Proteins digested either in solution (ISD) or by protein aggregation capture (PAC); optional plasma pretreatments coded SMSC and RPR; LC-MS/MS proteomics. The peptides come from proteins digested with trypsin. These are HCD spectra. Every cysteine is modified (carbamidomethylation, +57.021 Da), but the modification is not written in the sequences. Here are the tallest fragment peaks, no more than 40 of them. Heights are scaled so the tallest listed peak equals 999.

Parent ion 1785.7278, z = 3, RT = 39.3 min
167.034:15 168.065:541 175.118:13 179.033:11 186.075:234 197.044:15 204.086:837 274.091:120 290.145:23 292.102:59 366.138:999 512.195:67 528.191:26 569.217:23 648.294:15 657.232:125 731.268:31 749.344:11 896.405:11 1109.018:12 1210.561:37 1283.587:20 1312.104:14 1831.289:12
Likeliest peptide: SLGSGGSVSQLFSNFTGSVDDR carrying about 3138 Da of N-glycan of unsettled composition
Estimated probability: 0.90
Alternatives: none close
Assigned peaks: 366.138 = HexHexNAc | 204.086 = HexNAc | 168.065 = HexNAc-2H2O | 186.075 = HexNAc-H2O | 657.232 = HexHexNAcNeuAc | 274.091 = NeuAc-H2O | 292.102 = NeuAc | 1210.561 = Y1++ | 528.191 = Hex2HexNAc | 290.145 = y2 | 648.294 = y6 | 1312.104 = Y2++ | 175.118 = y1 | 1109.018 = Y0++ | 749.344 = y7 | 896.405 = y8